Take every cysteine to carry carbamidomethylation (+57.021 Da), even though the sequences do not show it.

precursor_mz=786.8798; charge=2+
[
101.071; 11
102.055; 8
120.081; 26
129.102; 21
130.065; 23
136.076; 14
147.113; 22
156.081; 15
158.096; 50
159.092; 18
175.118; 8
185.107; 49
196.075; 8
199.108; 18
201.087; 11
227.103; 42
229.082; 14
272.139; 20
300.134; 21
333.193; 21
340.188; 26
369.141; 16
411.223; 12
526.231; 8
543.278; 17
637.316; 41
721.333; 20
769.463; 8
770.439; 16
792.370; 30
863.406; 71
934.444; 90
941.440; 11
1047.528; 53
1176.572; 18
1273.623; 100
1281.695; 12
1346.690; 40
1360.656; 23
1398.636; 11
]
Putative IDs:
1) [+26.0157]-WSPELAAACEVWK: 70%
Observed mass: 1571.745 Da
Explained peaks:
[
101.071; 11 ?
102.055; 8 Imm-E
120.081; 26 ?
129.102; 21 y(1)-H2O
130.065; 23 ?
136.076; 14 ?
147.113; 22 y(1)
156.081; 15 ?
158.096; 50 ?
159.092; 18 Imm-W
175.118; 8 ?
185.107; 49 a(1)
196.075; 8 ?
199.108; 18 int. PE-CO
201.087; 11 ?
227.103; 42 int. PE
229.082; 14 ?
272.139; 20 a(2)
300.134; 21 b(2)
333.193; 21 y(2)
340.188; 26 int. PEL
369.141; 16 ?
411.223; 12 int. PELA
526.231; 8 b(4)
543.278; 17 ?
637.316; 41 y(11)++
721.333; 20 y(5)
769.463; 8 ?
770.439; 16 ?
792.370; 30 y(6)
863.406; 71 y(7)
934.444; 90 y(8)
941.440; 11 ?
1047.528; 53 y(9)
1176.572; 18 y(10)
1273.623; 100 y(11)
1281.695; 12 ?
1346.690; 40 ?
1360.656; 23 y(12)
1398.636; 11 ?
]

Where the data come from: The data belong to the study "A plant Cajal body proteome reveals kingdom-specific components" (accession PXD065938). Source organism: Nicotiana benthamiana. Sample conditions: material: leaf nuclear fractions and isolated Cajal bodies; extract: fluorescence-activated sorted nuclei and particles, crosslink reversed; method: label-free, Orbitrap Exploris 480, top20 HCD; pooled peak list. The proteins had been digested by trypsin. Fragments with a clear isotope pattern were recalculated as singly charged ions.